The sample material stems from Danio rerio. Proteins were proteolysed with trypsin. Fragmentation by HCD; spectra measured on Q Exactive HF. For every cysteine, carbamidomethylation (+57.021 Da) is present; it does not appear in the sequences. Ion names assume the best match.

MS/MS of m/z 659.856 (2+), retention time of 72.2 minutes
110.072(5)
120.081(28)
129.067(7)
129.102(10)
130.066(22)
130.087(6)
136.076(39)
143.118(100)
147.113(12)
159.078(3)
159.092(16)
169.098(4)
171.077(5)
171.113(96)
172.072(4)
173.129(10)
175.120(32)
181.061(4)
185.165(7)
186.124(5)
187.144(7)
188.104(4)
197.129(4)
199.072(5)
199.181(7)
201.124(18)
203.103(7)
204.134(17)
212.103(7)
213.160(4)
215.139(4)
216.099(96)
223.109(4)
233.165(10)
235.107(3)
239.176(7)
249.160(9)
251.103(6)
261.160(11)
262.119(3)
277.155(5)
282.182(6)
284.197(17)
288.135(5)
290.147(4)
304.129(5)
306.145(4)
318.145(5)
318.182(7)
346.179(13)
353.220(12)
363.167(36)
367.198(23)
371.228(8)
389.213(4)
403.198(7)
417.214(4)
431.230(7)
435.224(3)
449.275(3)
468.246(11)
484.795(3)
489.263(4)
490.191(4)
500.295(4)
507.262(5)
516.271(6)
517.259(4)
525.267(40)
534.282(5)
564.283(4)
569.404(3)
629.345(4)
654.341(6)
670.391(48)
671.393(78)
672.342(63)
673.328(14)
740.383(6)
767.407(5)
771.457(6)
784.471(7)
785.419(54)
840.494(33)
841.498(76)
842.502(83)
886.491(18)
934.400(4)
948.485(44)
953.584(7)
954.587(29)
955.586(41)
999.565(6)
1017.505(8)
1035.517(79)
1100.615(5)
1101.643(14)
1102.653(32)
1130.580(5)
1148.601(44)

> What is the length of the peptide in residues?
Length: 12 residues.

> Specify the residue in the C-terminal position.
Lysine [K].

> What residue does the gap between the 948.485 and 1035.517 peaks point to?
The gap comes to 87.032. The residue that fits is serine (S), residue mass 87.032.

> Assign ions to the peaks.
y1: 147.113
y2: 204.134
y3: 367.198
y4: 468.246
y5: 525.267
y6: 672.342
y7: 785.419
y8: 948.485
y9: 1035.517
y10: 1148.601
b2: 171.113
b3: 284.197
b4: 371.228
y1-H2O: 129.102
y1-NH3: 130.087
y2-H2O: 186.124
y5-H2O: 507.262
y7-H2O: 767.407
y9-H2O: 1017.505
y10-H2O: 1130.580
b4-H2O: 353.220
a2: 143.118
internal GT: 159.078
internal LS-CO: 173.129
internal VL-CO: 185.165
internal LS: 201.124
internal VL: 213.160
internal SY-CO: 223.109
internal IF-CO: 233.165
internal YI-CO: 249.160
internal SY: 251.103
internal IF: 261.160
internal YI: 277.155
internal FGT-H2O: 288.135
internal FGT: 306.145
internal IFG: 318.182
imm(F): 120.081
imm(Y): 136.076

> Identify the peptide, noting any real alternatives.
1) AVLSYIFGTYGK [99%]
Likely interfering peptide: TNFLGLPALVDR, charge 2, m/z 658.37; its peaks: y1 175.120, b2 216.099, y2 290.147, b3 363.167, y3 389.213, y6 670.391, y8 840.494, y9 953.584